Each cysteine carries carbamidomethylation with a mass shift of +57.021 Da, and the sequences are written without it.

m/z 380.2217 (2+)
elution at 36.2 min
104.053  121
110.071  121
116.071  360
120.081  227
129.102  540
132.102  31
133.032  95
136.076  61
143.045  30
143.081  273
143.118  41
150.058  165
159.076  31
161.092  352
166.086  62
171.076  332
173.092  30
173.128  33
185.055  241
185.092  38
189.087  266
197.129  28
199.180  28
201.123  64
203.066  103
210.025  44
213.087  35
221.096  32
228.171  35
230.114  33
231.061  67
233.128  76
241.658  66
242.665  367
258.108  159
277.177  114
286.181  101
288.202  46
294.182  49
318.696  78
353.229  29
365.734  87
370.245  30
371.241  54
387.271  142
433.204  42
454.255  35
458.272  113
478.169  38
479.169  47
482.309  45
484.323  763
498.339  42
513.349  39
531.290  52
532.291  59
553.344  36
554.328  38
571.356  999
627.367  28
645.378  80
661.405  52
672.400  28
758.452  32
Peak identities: 132.102 y1 | 161.092 a2 | 171.076 b2-18 | 185.092 int. SP | 189.087 b2 | 197.129 int. PV | 242.665 y4^2 | 258.108 b3-18 | 277.177 y5-18^2 | 286.181 y5^2 | 288.202 y2 | 353.229 int. PVR | 370.245 y3-17 | 387.271 y3 | 484.323 y4 | 553.344 y5-18 | 554.328 y5-17 | 571.356 y5 | 672.400 y6
Peptide call: STSPVRL
Est. probability: 0.99
Not ruled out: none
Monoisotopic mass: 758.4287 Da
Mass error: +0.3 ppm
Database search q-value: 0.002
Protein: Band 4.1-like protein 3 (EPB41L3, Q9Y2J2)
Organism: Homo sapiens
Observed mass: 758.429 Da

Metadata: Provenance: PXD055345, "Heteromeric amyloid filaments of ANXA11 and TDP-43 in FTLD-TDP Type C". The specimen is from Homo sapiens. Conditions of this sample: material: prefrontal cortex, sarkosyl-insoluble filament extract; clinical group: FTLD-TDP type C; extract: sarkosyl-insoluble, chymotrypsin digest; fraction: 2. Protease: chymotrypsin. Fragmentation: HCD; instrument: Q Exactive Plus.